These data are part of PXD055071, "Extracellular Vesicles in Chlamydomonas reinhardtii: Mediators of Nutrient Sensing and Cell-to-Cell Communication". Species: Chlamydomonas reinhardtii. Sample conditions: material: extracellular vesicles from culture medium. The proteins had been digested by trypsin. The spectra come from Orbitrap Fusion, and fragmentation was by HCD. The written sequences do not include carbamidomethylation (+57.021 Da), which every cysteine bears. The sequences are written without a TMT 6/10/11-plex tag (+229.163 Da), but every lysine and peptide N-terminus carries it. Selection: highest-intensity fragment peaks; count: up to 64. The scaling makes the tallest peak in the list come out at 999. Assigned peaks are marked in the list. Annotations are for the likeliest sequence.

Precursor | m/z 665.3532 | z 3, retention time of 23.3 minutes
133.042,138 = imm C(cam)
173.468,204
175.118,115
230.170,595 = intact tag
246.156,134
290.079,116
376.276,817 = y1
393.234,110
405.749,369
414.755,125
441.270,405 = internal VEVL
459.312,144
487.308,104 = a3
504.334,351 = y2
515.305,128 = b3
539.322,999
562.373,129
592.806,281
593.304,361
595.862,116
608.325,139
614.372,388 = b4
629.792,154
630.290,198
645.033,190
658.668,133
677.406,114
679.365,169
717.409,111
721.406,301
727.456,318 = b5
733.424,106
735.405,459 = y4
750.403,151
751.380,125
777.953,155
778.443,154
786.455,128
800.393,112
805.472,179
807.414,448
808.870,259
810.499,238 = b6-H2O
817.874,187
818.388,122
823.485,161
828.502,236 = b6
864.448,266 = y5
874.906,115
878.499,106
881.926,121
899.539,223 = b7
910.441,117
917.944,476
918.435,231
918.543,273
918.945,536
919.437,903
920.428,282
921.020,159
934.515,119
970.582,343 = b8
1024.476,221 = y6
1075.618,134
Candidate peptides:
  GVEVLTAACEACQK	0.99
Elemental formula: C78[13C]8H146N20[15N]2O27S2
Calculated monoisotopic mass: 1993.0378 Da
Precursor mass error: -0.0 ppm
Matched intensity: 33%
Observed mass: 1993.038 Da